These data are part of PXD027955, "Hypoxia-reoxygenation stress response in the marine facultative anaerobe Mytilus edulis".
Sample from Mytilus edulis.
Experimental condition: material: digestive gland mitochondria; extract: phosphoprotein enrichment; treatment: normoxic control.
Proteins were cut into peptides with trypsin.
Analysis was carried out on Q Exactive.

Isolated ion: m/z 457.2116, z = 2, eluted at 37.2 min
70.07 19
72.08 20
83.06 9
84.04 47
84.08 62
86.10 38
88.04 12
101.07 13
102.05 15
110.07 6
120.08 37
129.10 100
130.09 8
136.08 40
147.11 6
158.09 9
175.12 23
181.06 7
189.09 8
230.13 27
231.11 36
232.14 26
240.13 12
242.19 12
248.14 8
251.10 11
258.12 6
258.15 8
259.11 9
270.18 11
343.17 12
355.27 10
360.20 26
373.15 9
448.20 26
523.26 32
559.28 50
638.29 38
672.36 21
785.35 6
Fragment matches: 175.12 = y1, 232.14 = y2, 360.20 = y3, 523.26 = y4, 638.29 = y5, 785.35 = y6, 158.09 = y1-NH3, 343.17 = y3-NH3, 258.12 = b2-H2O, 259.11 = b2-NH3, 373.15 = b3-H2O, 101.07 = a1, 248.14 = a2, 448.20 = parent-H2O++, 84.04 = imm. Q-NH3, 88.04 = imm. D, 120.08 = imm. F, 136.08 = imm. Y
Peptide call: QFDYQGR
Est. probability: 99%
Monoisotopic mass: 912.4090 Da; Error: -0.4 ppm; Share of listed intensity explained: 43%; Neutral mass: 912.409 Da; Order not shown by the fragments: none